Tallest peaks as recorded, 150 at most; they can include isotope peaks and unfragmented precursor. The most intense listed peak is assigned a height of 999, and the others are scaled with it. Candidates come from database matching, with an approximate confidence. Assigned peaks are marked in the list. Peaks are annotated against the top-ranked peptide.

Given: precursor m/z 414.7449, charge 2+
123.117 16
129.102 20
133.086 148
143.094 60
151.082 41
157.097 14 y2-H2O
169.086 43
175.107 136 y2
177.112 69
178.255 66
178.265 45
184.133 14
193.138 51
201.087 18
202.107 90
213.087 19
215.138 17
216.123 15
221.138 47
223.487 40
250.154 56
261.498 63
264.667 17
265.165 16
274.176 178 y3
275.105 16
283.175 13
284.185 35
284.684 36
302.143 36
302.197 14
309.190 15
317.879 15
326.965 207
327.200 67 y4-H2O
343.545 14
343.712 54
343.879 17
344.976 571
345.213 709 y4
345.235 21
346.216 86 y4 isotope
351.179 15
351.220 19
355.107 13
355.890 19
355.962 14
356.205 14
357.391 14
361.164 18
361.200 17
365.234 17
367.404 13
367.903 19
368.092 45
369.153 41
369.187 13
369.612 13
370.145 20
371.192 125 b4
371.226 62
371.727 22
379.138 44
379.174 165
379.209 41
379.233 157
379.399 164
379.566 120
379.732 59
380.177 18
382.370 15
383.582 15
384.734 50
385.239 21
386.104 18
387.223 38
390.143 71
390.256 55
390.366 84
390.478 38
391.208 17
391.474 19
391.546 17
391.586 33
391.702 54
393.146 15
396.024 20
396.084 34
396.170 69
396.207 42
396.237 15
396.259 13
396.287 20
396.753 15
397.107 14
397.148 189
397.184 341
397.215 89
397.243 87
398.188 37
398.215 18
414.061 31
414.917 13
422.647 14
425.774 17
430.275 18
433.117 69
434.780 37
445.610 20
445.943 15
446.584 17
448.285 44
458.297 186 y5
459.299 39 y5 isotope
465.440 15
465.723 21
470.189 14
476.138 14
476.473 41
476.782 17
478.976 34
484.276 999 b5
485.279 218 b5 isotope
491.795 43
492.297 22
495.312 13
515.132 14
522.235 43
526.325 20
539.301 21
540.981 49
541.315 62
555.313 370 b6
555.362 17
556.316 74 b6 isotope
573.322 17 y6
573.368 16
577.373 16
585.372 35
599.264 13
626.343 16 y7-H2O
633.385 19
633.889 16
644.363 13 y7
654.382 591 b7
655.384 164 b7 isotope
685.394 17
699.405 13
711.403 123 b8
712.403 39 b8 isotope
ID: ALADIAVGV (99%)
Modified residues: none
Calculated mass: 827.4753 Da
Precursor mass error: -0.0 ppm
Matched intensity: 42%
Bond coverage: 7 of 8
Protein match: Adenosine receptor A3 (ADORA3, P0DMS8)
Residues: 55-63
Neutral mass: 827.475 Da
Residues whose order the peaks leave open: A1-L2

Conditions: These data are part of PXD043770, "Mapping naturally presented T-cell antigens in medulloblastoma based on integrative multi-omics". Species of origin: Homo sapiens. Proteolytic digestion was not part of the sample preparation. Spectra from Orbitrap Fusion Lumos, fragmentation method CID.